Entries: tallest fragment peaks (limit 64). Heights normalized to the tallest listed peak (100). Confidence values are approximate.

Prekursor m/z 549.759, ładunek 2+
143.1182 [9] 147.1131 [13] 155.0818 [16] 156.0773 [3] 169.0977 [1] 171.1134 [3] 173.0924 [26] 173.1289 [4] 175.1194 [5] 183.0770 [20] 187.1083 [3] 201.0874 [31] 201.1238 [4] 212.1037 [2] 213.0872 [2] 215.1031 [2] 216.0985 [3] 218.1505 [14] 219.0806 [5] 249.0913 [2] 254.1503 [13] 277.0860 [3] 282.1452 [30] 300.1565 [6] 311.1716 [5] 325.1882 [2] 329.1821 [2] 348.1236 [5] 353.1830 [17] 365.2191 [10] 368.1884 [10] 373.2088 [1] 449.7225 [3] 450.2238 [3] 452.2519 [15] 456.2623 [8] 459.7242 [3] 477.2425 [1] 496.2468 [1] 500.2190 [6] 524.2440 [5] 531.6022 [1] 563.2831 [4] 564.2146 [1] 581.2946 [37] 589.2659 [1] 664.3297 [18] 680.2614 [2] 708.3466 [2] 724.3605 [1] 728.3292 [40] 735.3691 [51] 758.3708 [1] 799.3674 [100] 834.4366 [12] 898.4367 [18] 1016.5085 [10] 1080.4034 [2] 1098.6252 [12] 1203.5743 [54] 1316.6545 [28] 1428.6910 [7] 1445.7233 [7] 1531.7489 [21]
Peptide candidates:
* EAVAM[Oxidation]ESFAK | confident, 99%
Calculated monoisotopic mass: 1097.5063 Da; From protein: T-complex protein 1 subunit beta (Cct2, P80314); Residues: 432-441; Precursor neutral mass: 1097.503 Da; Order not shown by the fragments: E1-A2
Peak labels:
m/z 143.12: internal-AV-28
m/z 147.11: y1
m/z 171.11: internal-AV
m/z 173.09: a2
m/z 183.08: b2-18
m/z 201.09: b2
m/z 201.12: y2-17
m/z 218.15: y2
m/z 219.08: internal-AM[Oxidation]
m/z 249.09: internal-M[Oxidation]E-28
m/z 277.09: internal-M[Oxidation]E
m/z 282.15: b3-18
m/z 300.16: b3
m/z 348.12: internal-AM[Oxidation]E
m/z 353.18: b4-18
m/z 365.22: y3
m/z 449.72: y8^2
m/z 452.25: y4
m/z 500.22: b5-18
m/z 563.28: y5-18
m/z 581.29: y5
m/z 664.33: y6-64
m/z 728.33: y6
m/z 735.37: y7-64
m/z 799.37: y7
m/z 834.44: y8-64
m/z 898.44: y8

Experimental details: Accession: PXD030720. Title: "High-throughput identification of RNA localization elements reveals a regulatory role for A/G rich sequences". Biological source: Mus musculus. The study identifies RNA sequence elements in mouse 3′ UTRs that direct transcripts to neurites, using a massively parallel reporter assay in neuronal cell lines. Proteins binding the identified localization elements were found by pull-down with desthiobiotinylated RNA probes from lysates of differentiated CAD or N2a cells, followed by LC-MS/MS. Recorded for this sample: material: RNA pull-down eluate from differentiated neuronal cell lysate; extract: desthiobiotinylated RNA affinity purification. Digestion: trypsin. Data were collected on Q Exactive HF. These are deconvoluted peaks, so an ion of higher charge, the precursor included, can appear at its 1+ m/z.